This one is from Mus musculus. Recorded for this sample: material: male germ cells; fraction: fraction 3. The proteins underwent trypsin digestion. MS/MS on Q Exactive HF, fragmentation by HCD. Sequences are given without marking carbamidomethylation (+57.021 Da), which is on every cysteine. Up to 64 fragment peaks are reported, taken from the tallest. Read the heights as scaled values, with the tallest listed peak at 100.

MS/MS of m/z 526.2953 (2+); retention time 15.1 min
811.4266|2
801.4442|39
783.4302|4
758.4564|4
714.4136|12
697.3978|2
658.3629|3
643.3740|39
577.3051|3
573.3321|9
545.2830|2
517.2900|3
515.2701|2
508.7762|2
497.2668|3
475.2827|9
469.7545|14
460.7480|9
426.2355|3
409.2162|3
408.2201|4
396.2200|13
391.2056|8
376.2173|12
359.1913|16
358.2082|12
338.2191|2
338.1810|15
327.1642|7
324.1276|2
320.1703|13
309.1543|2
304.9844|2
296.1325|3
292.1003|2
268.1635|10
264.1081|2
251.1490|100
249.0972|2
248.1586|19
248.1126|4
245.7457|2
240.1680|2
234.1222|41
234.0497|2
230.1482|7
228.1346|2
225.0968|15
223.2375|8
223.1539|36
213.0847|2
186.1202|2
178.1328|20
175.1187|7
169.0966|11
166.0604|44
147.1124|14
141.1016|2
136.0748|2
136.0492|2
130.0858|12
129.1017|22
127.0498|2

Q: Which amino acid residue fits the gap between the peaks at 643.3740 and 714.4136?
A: Gap: 71.0396 | Match: alanine (A) | Residue mass: 71.0371

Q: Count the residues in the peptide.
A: 10 amino acid residues.

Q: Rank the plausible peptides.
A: LHSAPAVQTK
How sure: almost certain, 99%

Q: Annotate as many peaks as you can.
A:
y1 +K 147.1124
y2 +T 248.1586
y3 +Q 376.2173
y4 +V 475.2827
y6 +PA 643.3740
y7 +A 714.4136
y8 +S 801.4442
y9 2+ +H 469.7545
b2 +LH 251.1490
b3 +S 338.1810
b4 +A 409.2162
b6 +PA 577.3051
y1-H2O 129.1017
y1-NH3 130.0858
y2-H2O 230.1482
y3-H2O 358.2082
y3-NH3 359.1913
y8-H2O 783.4302
y9-H2O 2+ 460.7480
b3-H2O 320.1703
b4-H2O 391.2056
b7-H2O 658.3629
a2 223.1539
parent-H2O 2+ 517.2900
internal AP-CO 141.1016
internal AP 169.0966
internal HS 225.0968
internal VQ 228.1346
internal PAV 268.1635
internal HSA 296.1325
internal SAPA 327.1642
internal PAVQ 396.2200
internal PAVQT 497.2668

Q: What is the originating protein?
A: Trifunctional enzyme subunit beta, mitochondrial (Hadhb, Q99JY0), residues 33 to 42.